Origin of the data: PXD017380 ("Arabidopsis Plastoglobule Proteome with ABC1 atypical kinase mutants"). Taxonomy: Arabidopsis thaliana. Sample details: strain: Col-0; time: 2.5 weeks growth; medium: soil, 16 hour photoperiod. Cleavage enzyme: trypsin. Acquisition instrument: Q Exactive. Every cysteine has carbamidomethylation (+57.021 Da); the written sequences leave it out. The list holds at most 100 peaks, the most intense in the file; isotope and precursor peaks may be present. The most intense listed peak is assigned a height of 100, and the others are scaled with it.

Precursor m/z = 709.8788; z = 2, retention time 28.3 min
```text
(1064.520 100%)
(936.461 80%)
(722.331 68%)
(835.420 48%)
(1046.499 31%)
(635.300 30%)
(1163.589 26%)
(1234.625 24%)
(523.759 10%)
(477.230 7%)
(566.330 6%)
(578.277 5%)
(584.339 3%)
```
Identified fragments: 477.230 y4, 578.277 y5, 635.300 y6, 722.331 y7, 835.420 y8, 936.461 y9, 1064.520 y10, 1163.589 y11, 1234.625 y12, 584.339 b6, 1046.499 y10-H2O, 523.759 y10-H2O^2, 566.330 b6-H2O
Likeliest peptide: IAAVQTLSGTGACR(me)
Posterior probability: 85%
Alternatives: none of these (15%)
Modifications: methylation on R14
Formula: C58H103N19O20S
Calculated monoisotopic mass: 1417.7347 Da
Error: +5.8 ppm
Cleavages seen: 9 of 13